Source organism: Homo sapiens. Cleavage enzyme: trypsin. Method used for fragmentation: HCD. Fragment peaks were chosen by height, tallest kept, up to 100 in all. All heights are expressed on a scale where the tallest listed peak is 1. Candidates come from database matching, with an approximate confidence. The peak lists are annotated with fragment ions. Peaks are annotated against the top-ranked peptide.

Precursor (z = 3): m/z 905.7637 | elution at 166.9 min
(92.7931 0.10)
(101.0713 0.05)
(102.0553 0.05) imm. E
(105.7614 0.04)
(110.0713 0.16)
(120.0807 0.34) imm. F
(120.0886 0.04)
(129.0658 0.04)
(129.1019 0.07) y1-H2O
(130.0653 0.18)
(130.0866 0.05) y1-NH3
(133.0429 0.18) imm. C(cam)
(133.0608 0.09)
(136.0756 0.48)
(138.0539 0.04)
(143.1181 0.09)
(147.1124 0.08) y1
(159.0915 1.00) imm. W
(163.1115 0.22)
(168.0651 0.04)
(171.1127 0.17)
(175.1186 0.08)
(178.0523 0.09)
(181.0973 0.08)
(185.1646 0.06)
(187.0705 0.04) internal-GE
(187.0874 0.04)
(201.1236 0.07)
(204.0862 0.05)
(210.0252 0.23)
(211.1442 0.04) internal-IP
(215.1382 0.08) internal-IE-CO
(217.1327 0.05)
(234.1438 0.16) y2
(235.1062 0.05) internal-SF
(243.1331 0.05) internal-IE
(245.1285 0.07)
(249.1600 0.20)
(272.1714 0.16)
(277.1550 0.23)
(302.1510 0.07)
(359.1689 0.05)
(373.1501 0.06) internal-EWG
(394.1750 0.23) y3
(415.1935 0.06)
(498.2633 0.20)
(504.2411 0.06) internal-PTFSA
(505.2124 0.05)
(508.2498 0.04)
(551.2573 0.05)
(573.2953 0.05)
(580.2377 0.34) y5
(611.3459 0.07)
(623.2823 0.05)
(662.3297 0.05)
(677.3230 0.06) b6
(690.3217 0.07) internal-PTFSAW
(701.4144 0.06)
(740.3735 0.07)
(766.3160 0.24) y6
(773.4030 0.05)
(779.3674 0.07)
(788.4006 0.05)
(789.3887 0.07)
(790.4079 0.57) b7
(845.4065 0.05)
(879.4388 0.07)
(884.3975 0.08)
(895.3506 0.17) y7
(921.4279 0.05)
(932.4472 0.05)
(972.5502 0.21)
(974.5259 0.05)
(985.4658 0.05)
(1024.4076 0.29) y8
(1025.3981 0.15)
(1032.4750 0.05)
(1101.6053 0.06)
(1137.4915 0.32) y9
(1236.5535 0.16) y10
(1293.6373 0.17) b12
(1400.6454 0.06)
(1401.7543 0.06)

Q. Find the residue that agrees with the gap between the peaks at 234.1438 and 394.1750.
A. The gap amounts to 160.0312; the matching residue is cysteine (C) with carbamidomethylation at residue mass 160.0306.

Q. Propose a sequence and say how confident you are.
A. KESFNAIPTFSAWVIEEWGEC[Carbamidomethyl]SK
Reliability: 99%

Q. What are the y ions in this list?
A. y1, y2, y3, y5, y6, y7, y8, y9 and y10.

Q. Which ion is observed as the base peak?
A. The signal at m/z 159.0915 corresponds to imm. W, namely the immonium ion of tryptophan.

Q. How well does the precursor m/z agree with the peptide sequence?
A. Calculated m/z: 905.7635; error: +0.2 ppm.

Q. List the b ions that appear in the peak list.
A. b6, b7 and b12.